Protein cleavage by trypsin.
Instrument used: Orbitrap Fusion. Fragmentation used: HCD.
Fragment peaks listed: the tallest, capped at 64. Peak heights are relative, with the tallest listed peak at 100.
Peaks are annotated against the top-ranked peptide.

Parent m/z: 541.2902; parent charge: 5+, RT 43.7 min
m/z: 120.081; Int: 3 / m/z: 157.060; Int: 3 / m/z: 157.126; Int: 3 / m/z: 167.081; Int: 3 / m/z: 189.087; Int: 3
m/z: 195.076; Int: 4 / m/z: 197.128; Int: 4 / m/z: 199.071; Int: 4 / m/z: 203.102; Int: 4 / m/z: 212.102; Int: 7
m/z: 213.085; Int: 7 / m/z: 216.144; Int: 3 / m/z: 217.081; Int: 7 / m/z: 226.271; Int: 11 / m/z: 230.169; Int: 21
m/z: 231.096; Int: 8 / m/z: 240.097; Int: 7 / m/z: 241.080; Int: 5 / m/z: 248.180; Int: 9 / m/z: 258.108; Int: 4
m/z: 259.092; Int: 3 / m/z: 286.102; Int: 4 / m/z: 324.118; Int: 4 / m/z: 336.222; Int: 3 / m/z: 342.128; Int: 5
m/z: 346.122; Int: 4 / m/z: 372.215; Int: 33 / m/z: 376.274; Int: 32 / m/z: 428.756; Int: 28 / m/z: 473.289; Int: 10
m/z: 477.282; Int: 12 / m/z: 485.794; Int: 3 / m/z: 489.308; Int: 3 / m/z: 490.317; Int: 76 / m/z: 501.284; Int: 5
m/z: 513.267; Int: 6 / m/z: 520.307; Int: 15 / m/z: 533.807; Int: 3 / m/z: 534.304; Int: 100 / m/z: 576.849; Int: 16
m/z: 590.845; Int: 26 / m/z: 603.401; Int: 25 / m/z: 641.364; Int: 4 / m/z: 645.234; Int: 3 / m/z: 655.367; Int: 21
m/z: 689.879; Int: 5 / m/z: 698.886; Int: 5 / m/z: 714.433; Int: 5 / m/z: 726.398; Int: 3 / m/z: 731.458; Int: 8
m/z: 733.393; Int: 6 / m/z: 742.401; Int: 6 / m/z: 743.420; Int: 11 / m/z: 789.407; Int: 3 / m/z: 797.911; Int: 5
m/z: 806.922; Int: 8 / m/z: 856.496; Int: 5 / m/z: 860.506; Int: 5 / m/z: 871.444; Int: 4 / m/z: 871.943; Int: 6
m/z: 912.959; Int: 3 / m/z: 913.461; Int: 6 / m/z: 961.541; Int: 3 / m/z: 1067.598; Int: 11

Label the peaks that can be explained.
189.087 [internal ES-CO], 199.071 [internal ES-H2O], 203.102 [internal ET-CO], 212.102 [internal PN], 213.085 [internal ET-H2O], 217.081 [internal ES], 230.169 [cleaved tag], 231.096 [internal ET], 240.097 [internal EQ-H2O], 241.080 [internal EE-H2O], 258.108 [internal EQ], 259.092 [internal EE], 346.122 [internal SEE], 372.215 [b4(2+)], 376.274 [y1], 428.756 [b5(2+)], 473.289 [y2-NH3], 477.282 [b6(2+)], 490.317 [y2], 534.304 [b7(2+)], 590.845 [b8(2+)], 603.401 [y3], 655.367 [b9(2+)], 689.879 [b10-H2O(2+)], 698.886 [b10(2+)], 714.433 [y4-NH3], 726.398 [b4-NH3], 731.458 [y4], 733.393 [b11-H2O(2+)], 742.401 [b11(2+)], 743.420 [b4], 797.911 [b12-H2O(2+)], 806.922 [b12(2+)], 856.496 [b5], 860.506 [y5], 871.444 [b13(2+)], 871.943 [b13(2+) 13C], 912.959 [b14-H2O(2+)], 913.461 [b14-H2O(2+) 13C], 961.541 [y6], 1067.598 [b7]

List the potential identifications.
(tmt)-IREDLPNLESSEETEQINK(tmt)
Estimated probability: 0.99

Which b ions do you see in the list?
b4, b5, b6, b7, b8, b9, b10, b11, b12 and b13.

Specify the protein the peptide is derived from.
Vacuolar protein sorting-associated protein 35 (VPS35, Q96QK1), residues 750 to 768.